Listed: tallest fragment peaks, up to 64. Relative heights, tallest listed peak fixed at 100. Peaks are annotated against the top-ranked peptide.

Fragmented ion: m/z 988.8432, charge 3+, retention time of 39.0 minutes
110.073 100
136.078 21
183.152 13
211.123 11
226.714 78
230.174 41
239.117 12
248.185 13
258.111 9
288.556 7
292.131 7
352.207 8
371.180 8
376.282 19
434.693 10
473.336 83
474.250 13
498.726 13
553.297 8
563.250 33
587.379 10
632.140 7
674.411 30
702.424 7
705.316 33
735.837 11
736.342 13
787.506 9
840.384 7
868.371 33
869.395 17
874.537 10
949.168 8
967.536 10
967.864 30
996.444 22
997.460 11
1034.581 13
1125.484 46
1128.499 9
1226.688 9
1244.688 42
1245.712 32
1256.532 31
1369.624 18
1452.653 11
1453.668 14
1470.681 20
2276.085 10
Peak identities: H immonium 110.073, Y immonium 136.078, int. TH-CO 211.123, tag ion 230.174, int. TH 239.117, int. QE 258.111, int. YQ 292.131, int. ITH 352.207, int. PLC[Carbamidomethyl] 371.180, y1+ 376.282, y2+ 473.336, b2+ 474.250, y3+ 587.379, y4+ 674.411, b4+ 705.316, y5+ 787.506, a5+ 840.384, b5+ 868.371, y6+ 874.537, b6+ 996.444, b6+ isotope 997.460, y7+ 1034.581, b7+ 1125.484, y9-H2O+ 1226.688, y9+ 1244.688, y9+ isotope 1245.712, b8+ 1256.532, b9+ 1369.624, b10-H2O+ 1452.653, b10-NH3+ 1453.668, b10+ 1470.681
Interpretation: [TMT6plex]-DEC[Carbamidomethyl]AYQEMITHLPLC[Carbamidomethyl]SISNPK[TMT6plex] (99%)
Monoisotopic mass: 2963.4597 Da | Observed mass: 2963.508 Da

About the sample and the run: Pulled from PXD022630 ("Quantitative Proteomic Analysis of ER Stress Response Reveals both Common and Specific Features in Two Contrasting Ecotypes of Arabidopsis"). The sample comes from Arabidopsis thaliana. Experimental condition: material: whole seedlings. Enzyme: trypsin. MS2 spectra: HCD, acquired on Q Exactive.